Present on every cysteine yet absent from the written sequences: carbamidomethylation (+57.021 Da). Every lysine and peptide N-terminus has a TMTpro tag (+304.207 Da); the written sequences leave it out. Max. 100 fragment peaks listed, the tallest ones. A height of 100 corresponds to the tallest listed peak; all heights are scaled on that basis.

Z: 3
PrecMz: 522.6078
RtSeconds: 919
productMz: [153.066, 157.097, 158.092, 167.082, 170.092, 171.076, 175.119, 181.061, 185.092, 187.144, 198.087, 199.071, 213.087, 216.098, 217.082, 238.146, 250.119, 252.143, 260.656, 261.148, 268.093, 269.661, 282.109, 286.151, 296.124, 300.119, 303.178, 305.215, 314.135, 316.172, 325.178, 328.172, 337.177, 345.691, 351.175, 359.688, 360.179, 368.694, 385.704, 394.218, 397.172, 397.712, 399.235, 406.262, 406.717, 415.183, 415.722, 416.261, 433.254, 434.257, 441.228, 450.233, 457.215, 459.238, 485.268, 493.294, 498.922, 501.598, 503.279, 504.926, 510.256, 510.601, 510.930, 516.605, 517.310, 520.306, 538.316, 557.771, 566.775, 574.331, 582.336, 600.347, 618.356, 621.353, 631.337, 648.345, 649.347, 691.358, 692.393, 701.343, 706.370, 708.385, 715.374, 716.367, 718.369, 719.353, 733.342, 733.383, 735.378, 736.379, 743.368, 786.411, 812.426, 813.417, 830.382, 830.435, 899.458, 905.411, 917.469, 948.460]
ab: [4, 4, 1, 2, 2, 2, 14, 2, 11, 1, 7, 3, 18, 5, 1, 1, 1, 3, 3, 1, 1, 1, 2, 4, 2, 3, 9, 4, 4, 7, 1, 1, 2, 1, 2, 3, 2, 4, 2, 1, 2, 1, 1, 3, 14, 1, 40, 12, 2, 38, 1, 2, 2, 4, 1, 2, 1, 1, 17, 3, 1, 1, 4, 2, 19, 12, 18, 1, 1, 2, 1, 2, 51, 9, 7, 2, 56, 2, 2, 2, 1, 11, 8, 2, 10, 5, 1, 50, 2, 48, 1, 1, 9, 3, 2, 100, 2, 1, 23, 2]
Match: ESQSPDTTIQR
Confidence in the match: 0.99
Modifications: only the fixed ones
Formula: C58[13C]7H109N17[15N]2O25
Bonds covered: 9 of 10
Source protein: Transportin-1 (Tnpo1, Q8BFY9)
Position in protein: 29-39
Organism: Mus musculus
Order not shown by the fragments: S2-Q3
Explained peaks: 175.12: y1, 303.18: y2, 416.26: y3, 517.31: y4, 618.36: y5, 733.38: y6, 830.44: y7, 415.72: y7++, 917.47: y8, 459.24: y8++, 434.26: b1, 649.35: b3, 736.38: b4, 948.46: b6, 158.09: y1-NH3, 286.15: y2-NH3, 399.24: y3-NH3, 600.35: y5-H2O, 715.37: y6-H2O, 812.43: y7-H2O, 813.42: y7-NH3, 406.72: y7-H2O++, 899.46: y8-H2O, 450.23: y8-H2O++, 503.28: b2-H2O, 631.34: b3-H2O, 718.37: b4-H2O, 719.35: b4-NH3, 406.26: a1, 493.29: a2, 621.35: a3, 708.39: a4, 516.61: precursor-H2O+++, 157.10: internal-SP-CO, 167.08: internal-SP-H2O, 185.09: internal-SP, 198.09: internal-SQ-H2O, 199.07: internal-DT-H2O, 213.09: internal-PD, 216.10: internal-SQ, 217.08: internal-DT, 282.11: internal-SPD-H2O, 296.12: internal-PDT-H2O, 300.12: internal-SPD, 314.14: internal-PDT, 415.18: internal-PDTT, 305.22: tag ion

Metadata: Sample from Mus musculus. Experimental condition: extract: streptavidin-enriched biotinylated proteins; fraction: fraction 1. The digest was prepared with trypsin. The data were collected using HCD fragmentation.